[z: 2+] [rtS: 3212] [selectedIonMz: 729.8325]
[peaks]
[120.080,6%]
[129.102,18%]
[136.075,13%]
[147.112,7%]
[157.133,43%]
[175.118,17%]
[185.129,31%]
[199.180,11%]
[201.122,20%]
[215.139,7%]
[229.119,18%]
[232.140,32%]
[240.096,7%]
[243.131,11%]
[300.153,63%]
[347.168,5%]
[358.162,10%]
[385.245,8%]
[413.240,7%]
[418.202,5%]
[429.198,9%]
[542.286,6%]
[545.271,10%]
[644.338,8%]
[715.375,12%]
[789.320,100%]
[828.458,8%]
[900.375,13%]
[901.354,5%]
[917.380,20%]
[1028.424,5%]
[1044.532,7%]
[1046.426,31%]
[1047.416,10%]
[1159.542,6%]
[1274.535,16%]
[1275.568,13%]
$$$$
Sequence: AIDLEQPNC(cam)ADGR
Certainty: 99%
Close rivals: none close
Mods: carbamidomethylation on C9
Elemental formula: C58H95N19O23S
Precursor mass error: -4.4 ppm
Matched intensity: 76%
Bonds covered: 9 of 12
Source protein: Integrin alpha-7 (Itga7, Q63258)
Position in protein: 487-499
Organism: Rattus norvegicus
Precursor neutral mass: 1457.650 Da
Explained peaks: {"a(2)+": 157.133, "y(1)+": 175.118, "b(2)+": 185.129, "internal ID-CO": 201.122, "internal LE-CO": 215.139, "internal ID": 229.119, "y(2)+": 232.140, "internal LE": 243.131, "b(3)+": 300.153, "y(3)+": 347.168, "internal DLE": 358.162, "a(4)+": 385.245, "b(4)+": 413.240, "y(4)+": 418.202, "b(5)+": 542.286, "y(7)+": 789.320, "y(8)-NH3+": 900.375, "y(8)+": 917.380, "y(9)-H2O+": 1028.424, "y(9)+": 1046.426, "y(11)+": 1274.535}

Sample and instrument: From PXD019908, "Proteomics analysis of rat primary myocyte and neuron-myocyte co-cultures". Species of origin: Rattus norvegicus. The study asks how sympathetic neurons affect cardiomyocyte network dynamics and conduction, using neonatal rat cardiomyocyte monocultures and sympathetic stellate neuron–cardiomyocyte co-cultures. Label-free proteomics compared co-cultures with myocyte monocultures. Only the co-culture runs are in this set. Cleavage enzyme: trypsin. Acquisition instrument: Q Exactive.